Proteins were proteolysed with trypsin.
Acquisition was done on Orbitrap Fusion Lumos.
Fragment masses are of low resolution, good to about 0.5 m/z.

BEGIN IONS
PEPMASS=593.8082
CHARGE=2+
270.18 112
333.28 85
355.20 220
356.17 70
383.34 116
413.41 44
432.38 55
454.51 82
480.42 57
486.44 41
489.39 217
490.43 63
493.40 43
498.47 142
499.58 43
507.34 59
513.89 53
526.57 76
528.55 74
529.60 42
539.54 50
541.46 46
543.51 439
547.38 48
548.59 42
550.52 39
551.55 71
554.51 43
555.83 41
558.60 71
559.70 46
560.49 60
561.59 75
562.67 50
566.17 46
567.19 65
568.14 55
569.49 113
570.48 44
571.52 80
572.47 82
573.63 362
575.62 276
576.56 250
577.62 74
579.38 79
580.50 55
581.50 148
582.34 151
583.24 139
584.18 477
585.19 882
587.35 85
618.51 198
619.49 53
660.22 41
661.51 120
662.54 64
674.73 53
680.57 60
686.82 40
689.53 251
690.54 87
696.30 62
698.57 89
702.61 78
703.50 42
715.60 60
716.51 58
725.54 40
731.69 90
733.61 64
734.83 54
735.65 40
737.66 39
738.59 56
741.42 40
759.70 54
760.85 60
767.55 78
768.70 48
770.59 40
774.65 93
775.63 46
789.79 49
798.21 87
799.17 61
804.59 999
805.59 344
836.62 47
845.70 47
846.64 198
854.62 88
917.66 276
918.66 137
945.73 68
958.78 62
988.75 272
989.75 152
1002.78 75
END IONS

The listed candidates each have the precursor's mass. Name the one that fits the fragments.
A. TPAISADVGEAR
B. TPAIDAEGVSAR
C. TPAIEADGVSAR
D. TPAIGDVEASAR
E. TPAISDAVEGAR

B - TPAIDAEGVSAR.

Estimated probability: 99%
Fragment ions: y3 = 333.28, y4 = 432.38, y5 = 489.39, y6 = 618.51, y7 = 689.53, y8 = 804.59, y9 = 917.66, y10 = 988.75, y11^2 = 543.51, b3 = 270.18, b4 = 383.34, b5 = 498.47, b6 = 569.49, b7 = 698.57, b9 = 854.62, b5-18 = 480.42, b6-18 = 551.55, b7-18 = 680.57, b9-18 = 836.62, precursor-18^2 = 585.19, y5 isotope = 490.43, b5 isotope = 499.58, b6 isotope = 570.48, y6 isotope = 619.49, y7 isotope = 690.54, y8 isotope = 805.59, y9 isotope = 918.66, y10 isotope = 989.75